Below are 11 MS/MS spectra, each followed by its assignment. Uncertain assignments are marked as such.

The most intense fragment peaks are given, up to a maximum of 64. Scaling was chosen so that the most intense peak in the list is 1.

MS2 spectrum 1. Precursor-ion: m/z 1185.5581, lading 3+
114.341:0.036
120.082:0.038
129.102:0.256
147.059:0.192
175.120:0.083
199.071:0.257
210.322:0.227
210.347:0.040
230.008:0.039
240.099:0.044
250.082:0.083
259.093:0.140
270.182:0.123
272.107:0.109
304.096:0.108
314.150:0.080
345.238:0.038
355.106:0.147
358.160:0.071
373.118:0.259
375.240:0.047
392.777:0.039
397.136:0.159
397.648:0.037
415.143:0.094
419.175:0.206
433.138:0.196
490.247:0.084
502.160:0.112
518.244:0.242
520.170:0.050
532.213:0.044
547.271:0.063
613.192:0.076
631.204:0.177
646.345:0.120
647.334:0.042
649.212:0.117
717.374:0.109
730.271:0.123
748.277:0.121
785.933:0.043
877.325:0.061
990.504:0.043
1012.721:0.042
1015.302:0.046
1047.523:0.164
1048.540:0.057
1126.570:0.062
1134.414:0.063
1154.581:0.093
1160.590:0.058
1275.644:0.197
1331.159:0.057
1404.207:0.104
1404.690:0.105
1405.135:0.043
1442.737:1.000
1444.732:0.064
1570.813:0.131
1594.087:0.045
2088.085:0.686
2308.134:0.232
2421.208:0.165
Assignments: none
Likeliest peptide: unknown

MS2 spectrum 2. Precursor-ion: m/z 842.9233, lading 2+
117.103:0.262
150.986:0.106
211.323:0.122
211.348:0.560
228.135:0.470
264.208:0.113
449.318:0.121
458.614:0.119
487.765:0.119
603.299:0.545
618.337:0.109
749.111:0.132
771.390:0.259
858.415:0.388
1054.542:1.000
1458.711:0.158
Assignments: 603.30 -> y5; 771.39 -> y7; 858.42 -> y8; 1054.54 -> y10; 228.14 -> b2
Likeliest peptide: VQSTNTPVSPAPSE(+14.02)EK (confidence 20%) / VQSTNTPVSPAPSEE(+14.02)K (confidence 20%)
Positional isomers that this scan does not fully resolve.

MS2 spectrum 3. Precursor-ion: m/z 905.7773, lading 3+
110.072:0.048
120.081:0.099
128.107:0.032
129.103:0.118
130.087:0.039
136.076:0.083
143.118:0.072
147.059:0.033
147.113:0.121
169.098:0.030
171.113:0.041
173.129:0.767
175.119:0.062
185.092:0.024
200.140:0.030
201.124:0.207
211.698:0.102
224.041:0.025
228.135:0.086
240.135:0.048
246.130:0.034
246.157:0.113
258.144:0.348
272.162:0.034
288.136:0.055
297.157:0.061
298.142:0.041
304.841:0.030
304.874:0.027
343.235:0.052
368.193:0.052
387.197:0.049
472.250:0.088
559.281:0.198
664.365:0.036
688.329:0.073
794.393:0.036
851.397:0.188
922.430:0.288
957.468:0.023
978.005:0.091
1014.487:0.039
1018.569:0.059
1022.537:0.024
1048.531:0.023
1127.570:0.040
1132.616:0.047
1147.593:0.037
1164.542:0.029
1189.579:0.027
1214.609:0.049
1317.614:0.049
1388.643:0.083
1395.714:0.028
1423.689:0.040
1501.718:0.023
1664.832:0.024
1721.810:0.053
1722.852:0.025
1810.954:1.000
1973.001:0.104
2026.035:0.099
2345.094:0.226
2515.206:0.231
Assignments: 175.12 -> y1; 246.16 -> y2; 472.25 -> y4; 559.28 -> y5; 688.33 -> y6; 851.40 -> y7; 922.43 -> y8; 1317.61 -> y12; 1388.64 -> y13; 1501.72 -> y14; 1721.81 -> y16; 2345.09 -> y22; 2515.21 -> y24; 201.12 -> b2; 258.14 -> b3; 1214.61 -> b12; 1014.49 -> b20++; 1164.54 -> y22-NH3++; 240.14 -> b3-H2O; 173.13 -> a2; 143.12 -> int(IG-CO); 171.11 -> int(IG); 185.09 -> int(SP); 200.14 -> int(NL-CO); 228.14 -> int(NL); 298.14 -> int(PEA); 110.07 -> imm(H); 136.08 -> imm(Y)
Likeliest peptide: SIGLGAMNLHGYLAQN(-17.03)GIAYESPEAR (confidence 55%) / SIGLGAMNLHGYLAQ(-17.03)NGIAYESPEAR (confidence 15%)
Positional isomers that this scan does not fully resolve.

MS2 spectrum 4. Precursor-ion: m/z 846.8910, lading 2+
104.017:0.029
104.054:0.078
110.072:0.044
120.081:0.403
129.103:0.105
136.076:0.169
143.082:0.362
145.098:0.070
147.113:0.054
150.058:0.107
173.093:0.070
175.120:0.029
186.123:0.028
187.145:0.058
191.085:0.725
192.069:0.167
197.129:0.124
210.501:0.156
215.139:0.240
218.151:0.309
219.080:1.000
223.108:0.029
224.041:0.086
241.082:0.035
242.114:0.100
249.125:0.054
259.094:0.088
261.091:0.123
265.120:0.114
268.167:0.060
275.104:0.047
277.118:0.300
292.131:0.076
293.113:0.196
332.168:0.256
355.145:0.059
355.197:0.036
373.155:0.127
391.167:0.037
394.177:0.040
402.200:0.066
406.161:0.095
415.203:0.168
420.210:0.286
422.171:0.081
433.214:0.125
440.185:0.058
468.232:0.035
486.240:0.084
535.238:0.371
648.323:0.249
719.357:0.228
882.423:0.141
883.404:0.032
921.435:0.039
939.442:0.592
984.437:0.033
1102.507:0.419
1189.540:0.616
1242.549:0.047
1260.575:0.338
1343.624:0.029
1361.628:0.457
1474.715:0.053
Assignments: none
Likeliest peptide: no peptide assigned

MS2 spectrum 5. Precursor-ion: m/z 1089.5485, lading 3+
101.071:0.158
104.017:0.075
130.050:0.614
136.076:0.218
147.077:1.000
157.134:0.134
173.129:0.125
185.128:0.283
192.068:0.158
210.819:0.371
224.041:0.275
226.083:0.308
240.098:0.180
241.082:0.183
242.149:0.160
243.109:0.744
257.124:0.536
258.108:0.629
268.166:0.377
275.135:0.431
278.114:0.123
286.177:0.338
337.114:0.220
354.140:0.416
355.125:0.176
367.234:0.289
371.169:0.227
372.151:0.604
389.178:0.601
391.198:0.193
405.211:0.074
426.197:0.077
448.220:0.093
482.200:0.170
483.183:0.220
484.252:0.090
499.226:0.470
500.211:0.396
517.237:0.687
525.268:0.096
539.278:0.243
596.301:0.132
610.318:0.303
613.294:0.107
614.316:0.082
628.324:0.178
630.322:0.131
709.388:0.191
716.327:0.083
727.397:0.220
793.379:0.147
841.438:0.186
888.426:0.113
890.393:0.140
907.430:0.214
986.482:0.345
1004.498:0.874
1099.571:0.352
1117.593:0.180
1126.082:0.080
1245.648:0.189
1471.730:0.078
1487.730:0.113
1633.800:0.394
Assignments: 614.32 -> y5; 727.40 -> y6; 185.13 -> b2; 242.15 -> b3; 709.39 -> y6-H2O; 157.13 -> a2; 101.07 -> imm(Q); 136.08 -> imm(Y)
Likeliest peptide: ALGIEGGC[+71.0371]NVQLALDPDSFQYYIIEVNPR with an M+1 precursor (confidence 25%) / EVADKIAASNPDM[+15.9949]VFVALGYPNQEFFIHK (confidence 15%)
The evidence is split between these peptides.

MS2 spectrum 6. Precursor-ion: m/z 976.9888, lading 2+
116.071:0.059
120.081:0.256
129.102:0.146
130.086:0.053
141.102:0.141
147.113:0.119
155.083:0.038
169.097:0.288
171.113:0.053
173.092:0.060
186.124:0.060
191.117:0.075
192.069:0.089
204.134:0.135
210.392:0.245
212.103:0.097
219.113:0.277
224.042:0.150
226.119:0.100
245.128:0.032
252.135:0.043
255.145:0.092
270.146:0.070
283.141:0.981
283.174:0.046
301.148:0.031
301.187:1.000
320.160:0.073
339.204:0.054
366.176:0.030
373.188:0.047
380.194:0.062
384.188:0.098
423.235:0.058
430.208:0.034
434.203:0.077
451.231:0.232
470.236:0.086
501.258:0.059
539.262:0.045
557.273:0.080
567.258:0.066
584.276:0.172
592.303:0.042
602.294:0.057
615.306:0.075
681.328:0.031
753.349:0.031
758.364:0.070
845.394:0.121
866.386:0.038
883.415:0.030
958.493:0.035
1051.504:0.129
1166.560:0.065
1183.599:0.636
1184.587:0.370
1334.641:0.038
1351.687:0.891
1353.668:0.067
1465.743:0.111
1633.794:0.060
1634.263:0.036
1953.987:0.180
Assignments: 147.11 -> y1; 204.13 -> y2; 301.19 -> y3; 615.31 -> y6; 758.36 -> y7; 845.39 -> y8; 958.49 -> y9; 1183.60 -> y11; 592.30 -> y11++; 1351.69 -> y13; 1465.74 -> y14; 219.11 -> b2; 320.16 -> b3; 602.29 -> b6; 129.10 -> y1-H2O; 130.09 -> y1-NH3; 186.12 -> y2-H2O; 283.17 -> y3-H2O; 1166.56 -> y11-NH3; 470.24 -> b5-H2O; 584.28 -> b6-H2O; 681.33 -> b7-H2O; 753.35 -> b8-NH3; 191.12 -> a2; 141.10 -> int(PA-CO); 155.08 -> int(PG); 169.10 -> int(PA); 173.09 -> int(AT); 212.10 -> int(NP); 226.12 -> int(PQ); 252.14 -> int(ATP-H2O); 270.15 -> int(ATP); 283.14 -> int(PAN); 339.20 -> int(PQL); 380.19 -> int(PANP); 384.19 -> int(TPAN); 451.23 -> int(PANPA); 120.08 -> imm(F)
Likeliest peptide: FATPANPAPQLSE(+14.02)NGE(+14.02)PGK (confidence 90%)
Precursor error: -0.5 ppm

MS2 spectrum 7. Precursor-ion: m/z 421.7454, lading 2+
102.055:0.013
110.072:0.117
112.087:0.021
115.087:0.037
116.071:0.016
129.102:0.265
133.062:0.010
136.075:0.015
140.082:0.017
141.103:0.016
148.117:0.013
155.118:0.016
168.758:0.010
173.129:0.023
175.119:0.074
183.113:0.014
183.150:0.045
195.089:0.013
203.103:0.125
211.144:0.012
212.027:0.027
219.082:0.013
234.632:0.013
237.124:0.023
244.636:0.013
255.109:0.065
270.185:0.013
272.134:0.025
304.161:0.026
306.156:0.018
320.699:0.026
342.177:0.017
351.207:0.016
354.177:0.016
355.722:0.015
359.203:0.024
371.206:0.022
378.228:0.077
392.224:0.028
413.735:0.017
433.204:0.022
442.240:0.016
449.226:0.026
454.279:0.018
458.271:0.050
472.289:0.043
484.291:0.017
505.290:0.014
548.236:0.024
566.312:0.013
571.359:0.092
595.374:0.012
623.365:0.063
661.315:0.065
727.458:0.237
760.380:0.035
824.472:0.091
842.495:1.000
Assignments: 203.10 -> y2; 359.20 -> y3; 472.29 -> y4; 571.36 -> y5; 727.46 -> y6; 272.13 -> b2; 371.21 -> b3; 484.29 -> b4; 320.70 -> b5++; 342.18 -> y3-NH3; 454.28 -> y4-H2O; 355.72 -> y6-NH3++; 255.11 -> b2-NH3; 354.18 -> b3-NH3; 623.37 -> b5-NH3; 112.09 -> imm(R-NH3)
Likeliest peptide: DRVIRPS (confidence 98%)
Precursor error: -0.9 ppm

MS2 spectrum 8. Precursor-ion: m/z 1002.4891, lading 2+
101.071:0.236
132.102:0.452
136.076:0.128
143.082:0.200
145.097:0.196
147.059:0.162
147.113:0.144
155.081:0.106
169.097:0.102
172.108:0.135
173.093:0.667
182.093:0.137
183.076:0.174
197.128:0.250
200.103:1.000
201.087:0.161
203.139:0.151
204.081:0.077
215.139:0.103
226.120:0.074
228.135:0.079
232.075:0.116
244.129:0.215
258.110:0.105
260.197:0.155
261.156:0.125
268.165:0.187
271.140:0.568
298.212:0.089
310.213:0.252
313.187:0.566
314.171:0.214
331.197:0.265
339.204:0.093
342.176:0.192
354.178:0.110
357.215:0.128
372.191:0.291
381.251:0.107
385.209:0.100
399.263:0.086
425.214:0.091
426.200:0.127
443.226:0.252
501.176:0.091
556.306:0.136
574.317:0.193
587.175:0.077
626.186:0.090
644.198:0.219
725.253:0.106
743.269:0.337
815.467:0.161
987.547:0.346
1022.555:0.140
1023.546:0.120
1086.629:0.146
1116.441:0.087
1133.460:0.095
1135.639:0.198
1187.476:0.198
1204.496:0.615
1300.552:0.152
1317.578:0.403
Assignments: 132.10 -> y1; 203.14 -> y2; 331.20 -> y3; 574.32 -> y6; 232.08 -> b2; 644.20 -> b6; 743.27 -> b7; 1133.46 -> b10; 1204.50 -> b11; 1317.58 -> b12; 313.19 -> y3-H2O; 314.17 -> y3-NH3; 385.21 -> y4-NH3; 556.31 -> y6-H2O; 626.19 -> b6-H2O; 725.25 -> b7-H2O; 1116.44 -> b10-NH3; 1187.48 -> b11-NH3; 1300.55 -> b12-NH3; 204.08 -> a2; 226.12 -> int(TAA-H2O); 244.13 -> int(TAA); 271.14 -> int(AAQ); 298.21 -> int(LAL); 342.18 -> int(AAQA); 357.22 -> int(ITAA); 372.19 -> int(TAAQ); 399.26 -> int(ALIT); 101.07 -> imm(Q); 136.08 -> imm(Y)
Likeliest peptide: GC[+71.0371]N[-17.0265]AEDVYNLALITAAQAL (confidence 35%)

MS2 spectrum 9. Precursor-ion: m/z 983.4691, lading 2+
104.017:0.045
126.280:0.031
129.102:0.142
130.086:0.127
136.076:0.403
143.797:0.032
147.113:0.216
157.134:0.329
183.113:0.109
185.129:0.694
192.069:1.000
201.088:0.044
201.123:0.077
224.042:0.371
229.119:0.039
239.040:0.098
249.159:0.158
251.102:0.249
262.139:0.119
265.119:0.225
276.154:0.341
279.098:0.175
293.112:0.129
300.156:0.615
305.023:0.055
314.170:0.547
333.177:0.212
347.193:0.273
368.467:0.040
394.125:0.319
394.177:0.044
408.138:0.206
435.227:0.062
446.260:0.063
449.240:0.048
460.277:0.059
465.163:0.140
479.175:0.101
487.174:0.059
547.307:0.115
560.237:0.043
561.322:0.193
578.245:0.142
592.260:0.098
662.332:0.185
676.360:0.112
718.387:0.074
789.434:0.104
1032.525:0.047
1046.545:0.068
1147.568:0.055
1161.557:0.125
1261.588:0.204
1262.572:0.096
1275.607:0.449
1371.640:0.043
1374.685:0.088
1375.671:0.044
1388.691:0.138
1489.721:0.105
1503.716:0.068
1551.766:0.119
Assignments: none
Likeliest peptide: unidentified

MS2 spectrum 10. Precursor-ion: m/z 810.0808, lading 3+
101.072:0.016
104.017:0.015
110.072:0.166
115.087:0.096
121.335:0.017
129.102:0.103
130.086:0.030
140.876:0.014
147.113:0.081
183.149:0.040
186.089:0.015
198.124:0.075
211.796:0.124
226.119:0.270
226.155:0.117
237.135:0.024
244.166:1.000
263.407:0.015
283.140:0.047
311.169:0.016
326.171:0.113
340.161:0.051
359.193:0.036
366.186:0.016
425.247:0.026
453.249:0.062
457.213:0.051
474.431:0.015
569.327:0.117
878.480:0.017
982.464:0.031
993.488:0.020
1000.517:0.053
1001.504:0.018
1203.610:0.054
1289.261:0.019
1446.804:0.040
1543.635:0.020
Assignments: 147.11 -> y1; 244.17 -> y2; 359.19 -> y3; 569.33 -> y5; 1000.52 -> y9; 226.12 -> b2; 283.14 -> b3; 340.16 -> b4; 453.25 -> b5; 982.46 -> b10; 129.10 -> y1-H2O; 130.09 -> y1-NH3; 226.16 -> y2-H2O; 198.12 -> a2; 186.09 -> int(QG); 237.14 -> int(HV); 326.17 -> int(PLD); 457.21 -> int(MPLD); 101.07 -> imm(Q); 110.07 -> imm(H)
Likeliest peptide: PQGGISNQEAPIHVSNVMPLDPK (confidence 90%)
Precursor error: -0.4 ppm

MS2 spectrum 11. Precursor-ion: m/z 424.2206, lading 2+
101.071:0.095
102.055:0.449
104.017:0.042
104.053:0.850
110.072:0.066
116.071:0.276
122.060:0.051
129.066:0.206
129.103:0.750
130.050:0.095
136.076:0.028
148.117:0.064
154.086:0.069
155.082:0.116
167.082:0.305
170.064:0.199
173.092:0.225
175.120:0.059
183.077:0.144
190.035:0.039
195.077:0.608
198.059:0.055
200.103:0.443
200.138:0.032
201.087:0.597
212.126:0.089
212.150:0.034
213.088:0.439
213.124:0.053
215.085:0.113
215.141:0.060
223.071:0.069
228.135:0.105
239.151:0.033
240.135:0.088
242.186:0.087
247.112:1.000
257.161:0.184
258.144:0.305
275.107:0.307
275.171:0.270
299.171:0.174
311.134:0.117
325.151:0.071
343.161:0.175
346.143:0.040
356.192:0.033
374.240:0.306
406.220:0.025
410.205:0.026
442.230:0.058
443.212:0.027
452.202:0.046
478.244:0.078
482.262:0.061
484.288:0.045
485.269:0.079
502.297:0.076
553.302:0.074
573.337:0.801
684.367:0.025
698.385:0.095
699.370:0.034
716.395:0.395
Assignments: 275.17 -> y2; 374.24 -> y3; 502.30 -> y4; 573.34 -> y5; 716.40 -> y6; 275.11 -> b2; 346.14 -> b3; 129.10 -> y1-H2O; 257.16 -> y2-H2O; 258.14 -> y2-NH3; 484.29 -> y4-H2O; 485.27 -> y4-NH3; 698.39 -> y6-H2O; 699.37 -> y6-NH3; 247.11 -> a2; 299.17 -> int(AQV); 325.15 -> int(E(+14.02)AQ-H2O); 343.16 -> int(E(+14.02)AQ); 356.19 -> int(QVQ); 442.23 -> int(E(+14.02)AQV); 101.07 -> imm(Q); 104.05 -> imm(M)
Likeliest peptide: ME(+14.02)AQVQK (confidence 90%)
Precursor error: -0.3 ppm

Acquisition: Species of origin: Bacillus subtilis subsp. subtilis str. 168. Digestion: trypsin. MS instrument: Q Exactive.